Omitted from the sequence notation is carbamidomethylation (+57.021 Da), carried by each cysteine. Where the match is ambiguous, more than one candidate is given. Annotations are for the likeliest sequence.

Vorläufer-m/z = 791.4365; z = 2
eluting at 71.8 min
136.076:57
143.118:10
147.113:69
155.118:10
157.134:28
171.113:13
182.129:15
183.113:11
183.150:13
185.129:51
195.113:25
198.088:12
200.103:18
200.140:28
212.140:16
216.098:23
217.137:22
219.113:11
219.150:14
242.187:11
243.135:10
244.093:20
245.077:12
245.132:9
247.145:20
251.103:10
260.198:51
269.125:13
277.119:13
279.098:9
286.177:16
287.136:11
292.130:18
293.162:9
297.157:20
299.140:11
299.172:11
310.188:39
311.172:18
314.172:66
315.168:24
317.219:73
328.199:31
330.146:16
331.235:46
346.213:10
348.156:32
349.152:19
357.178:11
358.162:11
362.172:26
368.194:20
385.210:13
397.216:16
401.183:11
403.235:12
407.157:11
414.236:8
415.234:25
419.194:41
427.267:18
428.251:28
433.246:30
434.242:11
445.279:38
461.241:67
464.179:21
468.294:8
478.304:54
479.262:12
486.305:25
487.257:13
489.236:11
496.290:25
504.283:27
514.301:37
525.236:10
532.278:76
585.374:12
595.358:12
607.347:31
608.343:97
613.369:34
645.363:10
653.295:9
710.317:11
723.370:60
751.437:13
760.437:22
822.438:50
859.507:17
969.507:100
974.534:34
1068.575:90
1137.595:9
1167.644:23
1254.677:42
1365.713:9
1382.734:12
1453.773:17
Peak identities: 147.113 is y(1) +K | 260.198 is y(2) +I | 317.219 is y(3) +G | 445.279 is y(4) +Q | 608.343 is y(5) +Y | 723.370 is y(6) +D | 822.438 is y(7) +V | 969.507 is y(8) +F | 1068.575 is y(9) +V | 1167.644 is y(10) +V | 1254.677 is y(11) +S | 1382.734 is y(12) +Q | 1453.773 is y(13) +A | 200.140 is b(2) +KA | 328.199 is b(3) +Q | 415.234 is b(4) +S | 514.301 is b(5) +V | 613.369 is b(6) +V | 760.437 is b(7) +F | 859.507 is b(8) +V | 974.534 is b(9) +D | 1137.595 is b(10) +Y | 242.187 is y(2)-H2O | 427.267 is y(4)-H2O | 428.251 is y(4)-NH3 | 1365.713 is y(12)-NH3 | 182.129 is b(2)-H2O | 183.113 is b(2)-NH3 | 310.188 is b(3)-H2O | 311.172 is b(3)-NH3 | 397.216 is b(4)-H2O | 496.290 is b(5)-H2O | 595.358 is b(6)-H2O | 479.262 is b(9)-NH3 2+ | 486.305 is a(5) | 585.374 is a(6) | 143.118 is internal GI-CO | 171.113 is internal GI | 198.088 is internal QS-H2O | 200.103 is internal AQ | 216.098 is internal QS | 219.150 is internal VF-CO | 247.145 is internal VF | 251.103 is internal DY-CO | 269.125 is internal AQS-H2O | 279.098 is internal DY | 286.177 is internal SVV | 287.136 is internal AQS | 292.130 is internal YQ | 297.157 is internal QSV-H2O | 299.172 is internal QGI | 315.168 is internal QSV | 346.213 is internal VVF | 349.152 is internal YQG | 362.172 is internal FVD | 407.157 is internal DYQ | 414.236 is internal QSVV | 433.246 is internal SVVF | 461.241 is internal VFVD | 464.179 is internal DYQG | 525.236 is internal FVDY | 136.076 is imm. Y
Potential peptides:
1. KAQSVVFVDYQGIK (firm)
PTMs: none
Formula: C73H116N18O21
Precursor mass error: +1.4 ppm
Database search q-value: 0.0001
Species: Fusobacterium nucleatum
Stretches of unproven order: none

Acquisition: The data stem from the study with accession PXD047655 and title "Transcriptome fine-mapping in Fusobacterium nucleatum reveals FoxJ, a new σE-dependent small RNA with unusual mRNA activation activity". Sample from Fusobacterium nucleatum subsp. nucleatum ATCC 23726. Conditions of this sample: strain: ATCC 23726; material: cells; genome: NZ_CP028109.1. Digestion was done with trypsin. Acquired on Orbitrap Fusion with HCD.